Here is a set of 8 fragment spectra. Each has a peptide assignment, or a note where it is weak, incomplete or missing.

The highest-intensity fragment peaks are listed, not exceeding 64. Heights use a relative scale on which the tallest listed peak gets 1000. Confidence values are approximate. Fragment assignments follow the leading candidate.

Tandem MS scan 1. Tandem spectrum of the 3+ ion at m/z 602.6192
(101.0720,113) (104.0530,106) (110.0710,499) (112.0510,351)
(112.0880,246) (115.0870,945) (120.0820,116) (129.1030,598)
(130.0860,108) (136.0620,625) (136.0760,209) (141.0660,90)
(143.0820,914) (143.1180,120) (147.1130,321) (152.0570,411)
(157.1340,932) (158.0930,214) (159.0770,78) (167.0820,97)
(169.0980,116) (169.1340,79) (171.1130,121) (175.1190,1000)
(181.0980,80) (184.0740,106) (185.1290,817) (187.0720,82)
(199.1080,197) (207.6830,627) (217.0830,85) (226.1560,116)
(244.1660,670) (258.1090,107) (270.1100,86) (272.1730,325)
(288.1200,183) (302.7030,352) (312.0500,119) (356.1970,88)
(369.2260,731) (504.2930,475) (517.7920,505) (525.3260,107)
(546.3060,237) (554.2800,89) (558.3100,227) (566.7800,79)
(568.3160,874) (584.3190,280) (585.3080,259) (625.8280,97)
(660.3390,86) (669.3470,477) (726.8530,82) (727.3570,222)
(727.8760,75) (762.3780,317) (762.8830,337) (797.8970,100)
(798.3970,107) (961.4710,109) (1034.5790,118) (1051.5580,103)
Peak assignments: 175.1190 = y1 +R | 272.1730 = y2 +P | 525.3260 = y4 +PR | 566.7800 = y9²⁺ | 185.1290 = b2 +LA | 158.0930 = y1-NH3 | 1034.5790 = y9-H3PO4 | 517.7920 = y9-H3PO4²⁺ | 568.3160 = y10-H3PO4²⁺ | 625.8280 = y11-H3PO4²⁺ | 669.3470 = y12-H3PO4²⁺ | 726.8530 = y13-H3PO4²⁺ | 762.3780 = y14-H3PO4²⁺ | 797.8970 = y15-H3PO4²⁺ | 157.1340 = a2 | 258.1090 = internal AAD | 112.0880 = immonium R-NH3 | 762.8830 = y14-H3PO4²⁺ 13C | 798.3970 = y15-H3PO4²⁺ 13C
Putative IDs:
* LAADSDTPTELS[Phospho]PRPR - probable
* LAADSDTPT[Phospho]ELSPRPR - unlikely
The peaks do not settle the modification site.

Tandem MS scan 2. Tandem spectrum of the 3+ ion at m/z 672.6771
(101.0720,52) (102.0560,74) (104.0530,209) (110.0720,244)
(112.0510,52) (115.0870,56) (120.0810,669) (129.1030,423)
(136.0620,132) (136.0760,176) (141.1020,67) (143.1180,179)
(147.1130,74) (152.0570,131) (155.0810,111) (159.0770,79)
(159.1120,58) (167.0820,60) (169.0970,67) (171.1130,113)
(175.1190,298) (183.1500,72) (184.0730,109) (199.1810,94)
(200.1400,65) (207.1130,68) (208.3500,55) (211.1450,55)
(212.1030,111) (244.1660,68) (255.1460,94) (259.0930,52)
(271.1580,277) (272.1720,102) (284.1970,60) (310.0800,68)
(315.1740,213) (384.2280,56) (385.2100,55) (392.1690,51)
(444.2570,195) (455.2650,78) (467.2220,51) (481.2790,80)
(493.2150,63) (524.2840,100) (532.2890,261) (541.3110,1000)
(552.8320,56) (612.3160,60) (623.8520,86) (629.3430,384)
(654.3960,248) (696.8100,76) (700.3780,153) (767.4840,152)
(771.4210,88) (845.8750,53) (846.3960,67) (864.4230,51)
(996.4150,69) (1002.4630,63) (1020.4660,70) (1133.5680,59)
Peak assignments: 175.1190 = y1 +R | 444.2570 = y4 +PTA | 541.3110 = y5 +P | 271.1580 = y5²⁺ | 654.3960 = y6 +I | 767.4840 = y7 +I | 310.0800 = b3 +S[Phospho]AA | 524.2840 = y5-NH3 | 212.1030 = b3-H3PO4 | 864.4230 = b9-H3PO4 | 110.0720 = immonium H
Putative IDs:
* S[Phospho]AAISSHDLSSIIIPPTAR - possible
* SAAIS[Phospho]SHDLSSIIIPPTAR - unlikely
* SAAISS[Phospho]HDLSSIIIPPTAR - unlikely
* SAAISSHDLS[Phospho]SIIIPPTAR - unlikely
The peaks do not settle the modification site.

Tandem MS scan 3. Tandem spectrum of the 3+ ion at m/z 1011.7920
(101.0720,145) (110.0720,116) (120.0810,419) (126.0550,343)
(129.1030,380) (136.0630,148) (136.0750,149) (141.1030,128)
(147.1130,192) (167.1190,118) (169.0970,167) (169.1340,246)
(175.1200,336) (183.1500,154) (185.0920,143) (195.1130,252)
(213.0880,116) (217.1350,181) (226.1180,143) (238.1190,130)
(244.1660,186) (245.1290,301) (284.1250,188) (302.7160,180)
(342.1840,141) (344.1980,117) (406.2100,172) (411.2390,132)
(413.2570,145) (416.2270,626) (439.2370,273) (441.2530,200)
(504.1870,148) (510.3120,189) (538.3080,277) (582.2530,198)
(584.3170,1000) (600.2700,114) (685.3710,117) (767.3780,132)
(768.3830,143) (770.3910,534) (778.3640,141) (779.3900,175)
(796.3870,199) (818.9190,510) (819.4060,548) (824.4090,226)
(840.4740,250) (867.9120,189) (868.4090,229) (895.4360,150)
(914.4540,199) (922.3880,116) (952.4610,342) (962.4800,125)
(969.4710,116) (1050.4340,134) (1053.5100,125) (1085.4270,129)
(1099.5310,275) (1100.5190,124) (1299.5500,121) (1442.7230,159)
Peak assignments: 175.1200 = y1 +R | 416.2270 = y4 +PSG | 584.3170 = y6 +PA | 922.3880 = y10 | 1050.4340 = y12 +GA | 867.9120 = y18²⁺ | 169.0970 = b2 +AP | 504.1870 = b5 +S[Phospho]PA | 1299.5500 = b14 | 767.3780 = y9-H3PO4 | 824.4090 = y10-H3PO4 | 895.4360 = y11-H3PO4 | 952.4610 = y12-H3PO4 | 1099.5310 = y13-H3PO4 | 1442.7230 = y16-H3PO4 | 770.3910 = y17-H3PO4²⁺ | 818.9190 = y18-H3PO4²⁺ | 238.1190 = b3-H3PO4 | 406.2100 = b5-H3PO4 | 1085.4270 = b12-H2O | 141.1030 = a2 | 167.1190 = internal PP-CO | 185.0920 = internal PS | 195.1130 = internal PP | 217.1350 = internal PF-CO | 226.1180 = internal APG | 245.1290 = internal PF | 284.1250 = internal PGE | 342.1840 = internal PPF | 344.1980 = internal PFV | 439.2370 = internal PPPF | 441.2530 = internal PPFV | 538.3080 = internal PPPFV | 685.3710 = internal PPPFVF | 120.0810 = immonium F | 868.4090 = y18²⁺ 13C
Putative IDs:
* APS[Phospho]PAPGEGTGTPVPPPFVFGAGGGS[Phospho]PAPSGR - probable

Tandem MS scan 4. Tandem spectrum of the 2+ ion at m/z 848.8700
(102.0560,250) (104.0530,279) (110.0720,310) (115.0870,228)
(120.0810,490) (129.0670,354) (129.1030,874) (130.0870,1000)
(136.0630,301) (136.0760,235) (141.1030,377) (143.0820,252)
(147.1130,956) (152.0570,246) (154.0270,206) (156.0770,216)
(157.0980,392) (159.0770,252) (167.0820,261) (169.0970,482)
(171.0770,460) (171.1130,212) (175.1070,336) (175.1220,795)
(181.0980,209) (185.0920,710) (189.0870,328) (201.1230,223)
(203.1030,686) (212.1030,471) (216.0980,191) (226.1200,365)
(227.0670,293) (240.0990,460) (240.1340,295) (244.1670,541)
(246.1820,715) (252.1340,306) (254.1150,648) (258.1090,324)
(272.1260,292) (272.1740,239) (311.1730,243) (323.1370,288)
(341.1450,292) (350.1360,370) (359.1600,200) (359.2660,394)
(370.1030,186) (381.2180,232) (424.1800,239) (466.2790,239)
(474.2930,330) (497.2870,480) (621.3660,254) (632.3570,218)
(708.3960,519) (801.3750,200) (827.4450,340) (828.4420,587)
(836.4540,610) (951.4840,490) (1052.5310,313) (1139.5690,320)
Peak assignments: 147.1130 = y1 +K | 246.1820 = y2 +V | 359.2660 = y3 +I | 474.2930 = y4 +D | 621.3660 = y5 +F | 708.3960 = y6 +S | 836.4540 = y8 +GA | 951.4840 = y9 +D | 1052.5310 = y10 +T | 1139.5690 = y11 +S | 203.1030 = b2 +TT | 370.1030 = b3 +S[Phospho] | 129.1030 = y1-H2O | 130.0870 = y1-NH3 | 185.0920 = b2-H2O | 272.1260 = b3-H3PO4 | 359.1600 = b4-H3PO4 | 175.1070 = a2 | 216.0980 = internal GAS | 350.1360 = internal SFD | 120.0810 = immonium F
Putative IDs:
* TTS[Phospho]STSTDGASFDIVK - likely
* TTSS[Phospho]TSTDGASFDIVK - unlikely
* TT[Phospho]SSTSTDGASFDIVK - unlikely
* TTSST[Phospho]STDGASFDIVK - unlikely
The peaks do not settle the modification site.

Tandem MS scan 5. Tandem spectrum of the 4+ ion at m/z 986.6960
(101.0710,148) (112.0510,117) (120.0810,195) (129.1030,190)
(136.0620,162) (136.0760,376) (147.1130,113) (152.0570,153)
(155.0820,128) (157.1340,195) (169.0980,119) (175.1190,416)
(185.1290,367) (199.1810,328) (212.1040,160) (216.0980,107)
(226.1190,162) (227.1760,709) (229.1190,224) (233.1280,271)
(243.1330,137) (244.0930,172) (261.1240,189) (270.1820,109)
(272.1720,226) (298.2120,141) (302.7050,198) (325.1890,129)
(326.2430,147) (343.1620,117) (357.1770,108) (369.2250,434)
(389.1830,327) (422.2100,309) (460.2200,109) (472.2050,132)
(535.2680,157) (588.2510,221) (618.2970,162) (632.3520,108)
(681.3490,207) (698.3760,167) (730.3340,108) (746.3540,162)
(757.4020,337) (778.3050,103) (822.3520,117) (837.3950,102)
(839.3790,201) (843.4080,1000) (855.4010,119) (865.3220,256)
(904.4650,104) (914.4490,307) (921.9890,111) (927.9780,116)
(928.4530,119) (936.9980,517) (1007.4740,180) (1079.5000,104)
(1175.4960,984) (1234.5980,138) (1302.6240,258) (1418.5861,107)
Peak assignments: 175.1190 = y1 +R | 618.2970 = y6 | 746.3540 = y8 +GA | 843.4080 = y9 +P | 422.2100 = y9²⁺ | 914.4490 = y10 +A | 1302.6240 = y13 +PYQ | 212.1040 = b2 +NP | 839.3790 = b9 | 1007.4740 = b11 +PA | 822.3520 = b9-NH3 | 216.0980 = internal GAS | 226.1190 = internal APG | 325.1890 = internal PLN | 389.1830 = internal PYQ | 460.2200 = internal PYQA | 101.0710 = immonium Q | 136.0760 = immonium Y
Putative IDs:
* NPSGPSPMAPAPLNTTSSPPPGNQY[Phospho]TPYQAPGASGANNR - possible
* NPSGPSPMAPAPLNTTSS[Phospho]PPPGNQYTPYQAPGASGANNR - unlikely
The peaks do not settle the modification site.

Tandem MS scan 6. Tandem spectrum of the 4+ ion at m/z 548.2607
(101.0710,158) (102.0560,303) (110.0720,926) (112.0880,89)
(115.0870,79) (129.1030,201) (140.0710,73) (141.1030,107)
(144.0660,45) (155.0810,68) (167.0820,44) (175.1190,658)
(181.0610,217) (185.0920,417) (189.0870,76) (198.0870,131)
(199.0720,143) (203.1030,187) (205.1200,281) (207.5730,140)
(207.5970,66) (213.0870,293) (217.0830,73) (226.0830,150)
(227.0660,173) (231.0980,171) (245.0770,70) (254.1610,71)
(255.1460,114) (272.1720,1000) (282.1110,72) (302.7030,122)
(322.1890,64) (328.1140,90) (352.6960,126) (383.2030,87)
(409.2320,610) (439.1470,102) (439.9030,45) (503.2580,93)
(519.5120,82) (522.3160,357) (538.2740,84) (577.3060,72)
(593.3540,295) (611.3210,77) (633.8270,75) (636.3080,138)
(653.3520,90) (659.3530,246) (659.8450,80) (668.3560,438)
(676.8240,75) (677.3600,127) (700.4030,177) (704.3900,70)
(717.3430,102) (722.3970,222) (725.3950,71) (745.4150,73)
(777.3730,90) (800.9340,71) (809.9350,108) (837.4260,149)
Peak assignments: 175.1190 = y1 +R | 272.1720 = y2 +P | 409.2320 = y3 +H | 205.1200 = y3²⁺ | 522.3160 = y4 +L | 593.3540 = y5 +A | 722.3970 = y6 +E | 837.4260 = y7 +D | 254.1610 = y2-H2O | 255.1460 = y2-NH3 | 704.3900 = y6-H2O | 352.6960 = y6-H2O²⁺ | 503.2580 = y9-H3PO4²⁺ | 745.4150 = y13-H3PO4²⁺ | 809.9350 = y14-H3PO4²⁺ | 226.0830 = b2-H2O | 227.0660 = b2-NH3 | 328.1140 = b3-NH3 | 101.0710 = a1 | 189.0870 = internal DT-CO | 199.0720 = internal DT-H2O | 203.1030 = internal TE-CO | 213.0870 = internal TE-H2O | 217.0830 = internal DT | 231.0980 = internal TE | 245.0770 = internal DE | 322.1890 = internal ALH | 102.0560 = immonium E | 110.0720 = immonium H | 112.0880 = immonium R-NH3
Putative IDs:
* QDTEETVRKS[Phospho]VDEALHPR - likely
* QDTEET[Phospho]VRKSVDEALHPR - unlikely
The peaks do not settle the modification site.

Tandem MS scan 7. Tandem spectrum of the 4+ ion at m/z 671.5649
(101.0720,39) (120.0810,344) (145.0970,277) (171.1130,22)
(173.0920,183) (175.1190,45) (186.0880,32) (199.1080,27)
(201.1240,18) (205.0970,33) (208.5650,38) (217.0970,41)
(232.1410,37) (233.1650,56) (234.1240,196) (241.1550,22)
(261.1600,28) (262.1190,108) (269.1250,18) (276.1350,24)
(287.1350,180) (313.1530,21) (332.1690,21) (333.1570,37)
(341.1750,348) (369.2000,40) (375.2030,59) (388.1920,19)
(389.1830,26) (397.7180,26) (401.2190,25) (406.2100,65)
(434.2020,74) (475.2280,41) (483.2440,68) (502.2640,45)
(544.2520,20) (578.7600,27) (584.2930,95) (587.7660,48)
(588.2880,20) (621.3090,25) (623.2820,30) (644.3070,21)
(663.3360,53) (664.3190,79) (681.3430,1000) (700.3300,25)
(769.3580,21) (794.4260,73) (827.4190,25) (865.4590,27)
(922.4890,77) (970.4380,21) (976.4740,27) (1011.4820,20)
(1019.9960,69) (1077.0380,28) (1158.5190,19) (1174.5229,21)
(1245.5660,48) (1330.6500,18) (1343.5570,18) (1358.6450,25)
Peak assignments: 175.1190 = y1 +R | 232.1410 = y2 +G | 369.2000 = y3 +H | 483.2440 = y4 +N | 584.2930 = y5 +T | 681.3430 = y6 +P | 341.1750 = y6²⁺ | 794.4260 = y7 +I | 397.7180 = y7²⁺ | 865.4590 = y8 +A | 922.4890 = y9 +G | 173.0920 = b2 +TA | 287.1350 = b3 +N | 434.2020 = b4 +F | 663.3360 = y6-H2O | 664.3190 = y6-NH3 | 332.1690 = y6-H2O²⁺ | 976.4740 = y20-H3PO4²⁺ | 1019.9960 = y21-H3PO4²⁺ | 269.1250 = b3-H2O | 145.0970 = a2 | 406.2100 = a4 | 171.1130 = internal PT-CO | 186.0880 = internal AN | 199.1080 = internal PT | 201.1240 = internal LS | 205.0970 = internal GF | 233.1650 = internal FL-CO | 234.1240 = internal NF-CO | 261.1600 = internal FL | 262.1190 = internal NF | 276.1350 = internal FGA | 313.1530 = internal PTN | 333.1570 = internal ANF | 375.2030 = internal NFL | 388.1920 = internal GSSR | 101.0720 = immonium Q | 120.0810 = immonium F
Putative IDs:
* TANFLSGSSRPQS[Phospho]SGGFGAIPTNHGR - unlikely
* TANFLSGSSRPQSS[Phospho]GGFGAIPTNHGR - unlikely
* TANFLSGS[Phospho]SRPQSSGGFGAIPTNHGR - unlikely
* TANFLSGSS[Phospho]RPQSSGGFGAIPTNHGR - unlikely
The peaks do not settle the modification site.

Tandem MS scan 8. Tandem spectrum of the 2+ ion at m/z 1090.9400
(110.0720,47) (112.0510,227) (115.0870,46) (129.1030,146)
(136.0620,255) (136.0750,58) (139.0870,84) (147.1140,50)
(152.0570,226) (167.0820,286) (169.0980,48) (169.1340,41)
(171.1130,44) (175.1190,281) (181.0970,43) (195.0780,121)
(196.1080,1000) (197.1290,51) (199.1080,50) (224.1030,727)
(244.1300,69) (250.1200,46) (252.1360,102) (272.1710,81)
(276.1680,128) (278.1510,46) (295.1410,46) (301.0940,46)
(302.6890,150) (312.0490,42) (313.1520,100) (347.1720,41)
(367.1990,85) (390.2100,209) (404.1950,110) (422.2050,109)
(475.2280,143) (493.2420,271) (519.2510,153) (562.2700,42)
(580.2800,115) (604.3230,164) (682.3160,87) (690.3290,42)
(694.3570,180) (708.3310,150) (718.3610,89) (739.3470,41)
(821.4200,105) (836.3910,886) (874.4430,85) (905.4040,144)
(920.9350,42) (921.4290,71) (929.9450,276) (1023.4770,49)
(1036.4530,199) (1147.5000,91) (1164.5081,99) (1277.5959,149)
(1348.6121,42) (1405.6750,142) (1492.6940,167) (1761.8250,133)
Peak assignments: 175.1190 = y1 +R | 276.1680 = y2 +T | 390.2100 = y3 +N | 519.2510 = y4 +E | 682.3160 = y5 +Y | 836.3910 = y7 +PG | 905.4040 = y8-H3PO4 | 1036.4530 = y9-H3PO4 | 1164.5081 = y10-H3PO4 | 1277.5959 = y11-H3PO4 | 1492.6940 = y14-H3PO4 | 1761.8250 = y17-H3PO4 | 929.9450 = y18-H3PO4²⁺ | 224.1030 = b3-H3PO4 | 422.2050 = b5-H3PO4 | 493.2420 = b6-H3PO4 | 708.3310 = b9-H3PO4 | 821.4200 = b10-H3PO4 | 171.1130 = internal PT-CO | 181.0970 = internal PT-H2O | 199.1080 = internal PT | 367.1990 = internal PPTA | 136.0750 = immonium Y
Putative IDs:
* GS[Phospho]PPTASGALQMS[Phospho]PGYENTR - confident

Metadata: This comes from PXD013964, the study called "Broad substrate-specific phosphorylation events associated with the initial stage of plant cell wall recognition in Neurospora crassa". The origin of the sample is Neurospora crassa. The enzyme used for digestion was trypsin. Instrument: Q Exactive.